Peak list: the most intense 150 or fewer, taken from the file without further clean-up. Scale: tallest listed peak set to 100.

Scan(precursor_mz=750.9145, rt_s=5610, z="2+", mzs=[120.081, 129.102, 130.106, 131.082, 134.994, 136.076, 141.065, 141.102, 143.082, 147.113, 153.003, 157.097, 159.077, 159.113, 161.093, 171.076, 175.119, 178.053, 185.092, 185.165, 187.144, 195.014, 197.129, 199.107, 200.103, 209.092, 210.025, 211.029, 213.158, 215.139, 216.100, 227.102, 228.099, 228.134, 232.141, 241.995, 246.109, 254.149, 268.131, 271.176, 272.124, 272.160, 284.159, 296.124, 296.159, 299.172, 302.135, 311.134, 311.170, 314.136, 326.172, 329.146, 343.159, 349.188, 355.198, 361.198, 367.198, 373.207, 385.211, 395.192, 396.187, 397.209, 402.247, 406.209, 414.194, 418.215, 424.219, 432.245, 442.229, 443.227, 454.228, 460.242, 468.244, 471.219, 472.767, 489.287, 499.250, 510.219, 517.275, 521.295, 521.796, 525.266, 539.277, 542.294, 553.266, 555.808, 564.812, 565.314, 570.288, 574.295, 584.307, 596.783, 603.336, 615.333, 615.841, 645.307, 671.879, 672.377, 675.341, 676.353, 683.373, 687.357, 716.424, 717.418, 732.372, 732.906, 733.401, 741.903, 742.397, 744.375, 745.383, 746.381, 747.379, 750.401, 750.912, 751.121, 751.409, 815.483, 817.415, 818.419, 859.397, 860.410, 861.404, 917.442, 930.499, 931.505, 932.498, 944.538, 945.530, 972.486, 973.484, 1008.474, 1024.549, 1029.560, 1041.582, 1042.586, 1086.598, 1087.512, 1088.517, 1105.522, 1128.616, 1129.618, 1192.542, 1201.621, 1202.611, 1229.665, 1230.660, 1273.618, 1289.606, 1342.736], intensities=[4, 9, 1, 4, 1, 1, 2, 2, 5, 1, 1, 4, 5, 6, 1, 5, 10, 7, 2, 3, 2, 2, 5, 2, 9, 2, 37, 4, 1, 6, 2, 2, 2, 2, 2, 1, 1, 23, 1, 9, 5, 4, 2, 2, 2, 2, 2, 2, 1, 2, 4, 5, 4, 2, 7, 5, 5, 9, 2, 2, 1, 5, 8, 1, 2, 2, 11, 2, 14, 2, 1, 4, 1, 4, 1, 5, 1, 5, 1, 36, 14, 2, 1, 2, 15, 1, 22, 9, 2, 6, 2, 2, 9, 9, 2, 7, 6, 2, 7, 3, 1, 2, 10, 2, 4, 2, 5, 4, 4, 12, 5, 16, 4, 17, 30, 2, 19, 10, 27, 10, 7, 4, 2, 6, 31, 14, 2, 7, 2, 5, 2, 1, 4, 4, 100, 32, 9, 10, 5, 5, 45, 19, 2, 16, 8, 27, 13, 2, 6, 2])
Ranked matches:
#1 GTLTSPEVLNKWR, 99%
Formula: C67H109N19O20
Precursor mass error: +3.2 ppm
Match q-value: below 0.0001
Source protein: Probable binding protein component of ABC transporter (PA2204, Q9I1R3)
Position in protein: 127-139
Organism: Pseudomonas aeruginosa
Peaks accounted for: y(1) +R at 175.119, y(2) +W at 361.198, y(3) +K at 489.287, y(4) +N at 603.336, y(5) +L at 716.424, y(6) +V at 815.483, y(7) +E at 944.538, y(7)++ at 472.767, y(8) +P at 1041.582, y(8)++ at 521.295, y(9) +S at 1128.616, y(9)++ at 564.812, y(10) +T at 1229.665, y(10)++ at 615.333, y(11) +L at 1342.736, y(11)++ at 671.879, b(2) +GT at 159.077, b(3) +L at 272.160, b(4) +T at 373.207, b(5) +S at 460.242, y(8)-NH3 at 1024.549, y(9)-H2O++ at 555.808, b(2)-H2O at 141.065, b(3)-H2O at 254.149, b(4)-H2O at 355.198, b(5)-H2O at 442.229, b(6)-H2O at 539.277, a(2) at 131.082, a(5) at 432.245, prec-H2O++ at 741.903, prec-NH3++ at 742.397, prec++ at 750.912, int. SP-CO at 157.097, int. SP at 185.092, int. VL-CO at 185.165, int. TL-CO at 187.144, int. TL-H2O at 197.129, int. PE-CO at 199.107, int. PE-H2O at 209.092, int. VL at 213.158, int. TL at 215.139, int. PE at 227.102, int. LN at 228.134, int. SPE-H2O at 296.124, int. SPE at 314.136, int. PEV at 326.172, y(8)++ M+1 at 521.796, y(9)++ M+1 at 565.314, y(10)++ M+1 at 615.841, y(11)++ M+1 at 672.377, prec++ M+1 at 751.409, y(8) M+1 at 1042.586, y(9) M+1 at 1129.618, y(10) M+1 at 1230.660
Further peaks fit a co-eluting peptide: AAGVDGVLAATGDAVGR [z=2] - b(2) at 143.082, b(3) at 200.103, y(2) at 232.141, b(4) at 299.172, y(4) at 402.247, b(6) at 471.219, y(5) at 517.275, b(7) at 570.288, y(6) at 574.295, y(7) at 675.341, b(8) at 683.373, y(8) at 746.381, y(9) at 817.415, y(10) at 930.499, y(13) at 1201.621

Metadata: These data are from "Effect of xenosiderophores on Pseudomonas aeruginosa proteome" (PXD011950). Organism of origin: Pseudomonas aeruginosa PAO1. Digestion of the proteins employed trypsin. The instrument used was Q Exactive.